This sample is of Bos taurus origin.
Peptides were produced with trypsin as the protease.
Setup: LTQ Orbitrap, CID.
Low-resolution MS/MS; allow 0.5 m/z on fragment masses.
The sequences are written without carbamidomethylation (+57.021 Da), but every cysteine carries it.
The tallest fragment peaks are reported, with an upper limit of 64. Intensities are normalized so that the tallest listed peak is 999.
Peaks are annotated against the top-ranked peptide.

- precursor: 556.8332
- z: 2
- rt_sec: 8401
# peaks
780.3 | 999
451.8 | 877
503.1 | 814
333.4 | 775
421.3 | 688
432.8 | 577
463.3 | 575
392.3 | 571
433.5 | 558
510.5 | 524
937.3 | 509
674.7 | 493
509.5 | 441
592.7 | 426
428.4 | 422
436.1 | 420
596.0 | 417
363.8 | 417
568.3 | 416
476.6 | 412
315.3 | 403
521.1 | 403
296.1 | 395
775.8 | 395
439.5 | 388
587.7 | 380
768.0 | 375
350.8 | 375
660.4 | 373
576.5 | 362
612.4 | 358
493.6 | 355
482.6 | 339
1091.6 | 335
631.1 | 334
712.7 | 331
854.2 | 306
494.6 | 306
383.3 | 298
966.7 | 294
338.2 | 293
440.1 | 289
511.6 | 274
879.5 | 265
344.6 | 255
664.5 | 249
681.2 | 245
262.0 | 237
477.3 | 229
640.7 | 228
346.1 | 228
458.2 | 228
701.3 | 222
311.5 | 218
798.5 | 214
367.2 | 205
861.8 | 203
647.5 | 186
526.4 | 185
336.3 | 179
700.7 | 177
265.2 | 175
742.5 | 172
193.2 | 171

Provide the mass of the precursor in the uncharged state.
The m/z less the proton mass (1.00728), all multiplied by 2, is 1111.652 Da.

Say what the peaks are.
333.4 [y3 +VSK], 674.7 [y6 +ELV], 775.8 [y7 +T], 439.5 [b4], 568.3 [b5 +E], 879.5 [b8 +LVV], 966.7 [b9 +S], 664.5 [b6-NH3], 861.8 [b8-H2O], 338.2 [y6^2+ or b3]

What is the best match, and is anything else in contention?
(-17.03)-QLITELVVSK (confidence 99%)

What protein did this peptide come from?
Synapsin-2 (SYN2, A0AAA9SUQ0), residues 407 to 416.

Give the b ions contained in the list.
b4, b5, b8 and b9.

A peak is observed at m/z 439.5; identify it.
The peak at m/z 439.5 belongs to b4, i.e. the first 4 residues (QLIT), charge 1+.